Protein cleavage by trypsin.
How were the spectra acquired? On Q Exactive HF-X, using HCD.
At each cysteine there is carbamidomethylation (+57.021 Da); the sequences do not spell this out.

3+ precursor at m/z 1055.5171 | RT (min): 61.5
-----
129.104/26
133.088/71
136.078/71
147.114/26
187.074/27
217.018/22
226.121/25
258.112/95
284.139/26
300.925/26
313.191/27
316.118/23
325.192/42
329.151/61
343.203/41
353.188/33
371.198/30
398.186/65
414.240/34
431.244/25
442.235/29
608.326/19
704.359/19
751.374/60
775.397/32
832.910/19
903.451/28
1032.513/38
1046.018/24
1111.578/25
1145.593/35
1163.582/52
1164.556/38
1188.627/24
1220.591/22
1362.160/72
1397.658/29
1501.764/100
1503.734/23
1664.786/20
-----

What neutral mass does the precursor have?
The calculation (m/z − 1.00728) × 3 returns 3163.529 Da.

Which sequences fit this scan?
EGAIAPWNPISSNYYPQMLEQACLHFK
Confidence in the match: 0.99
Alternatives: none found

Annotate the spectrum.
- 129.104: y1-H2O
- 136.078: Imm-Y
- 147.114: y1
- 187.074: b2
- 226.121: int PQ
- 258.112: b3
- 313.191: int GAIA
- 325.192: int NPI
- 329.151: int EQA
- 343.203: a4
- 353.188: b4-H2O
- 371.198: b4
- 398.186: int PWN
- 414.240: a5
- 431.244: y3
- 442.235: b5
- 608.326: int PWNPI
- 704.359: y5
- 751.374: y12^2+
- 775.397: y6
- 832.910: y13^2+
- 903.451: y7
- 1032.513: y8
- 1145.593: y9
- 1163.582: y19^2+
- 1220.591: y20^2+
- 1362.160: y22^2+
- 1397.658: y23^2+
- 1501.764: y12
- 1664.786: y13

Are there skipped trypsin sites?
No missed cleavages.

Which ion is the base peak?
m/z 1501.764 represents y12, namely the last 12 residues (PQMLEQACLHFK), charge 1+.

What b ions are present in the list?
b2, b3, b4 and b5.

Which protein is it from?
UvrABC system protein A (uvrA, A0A2R7ZYT8, Carnobacterium divergens), residues 303 to 329.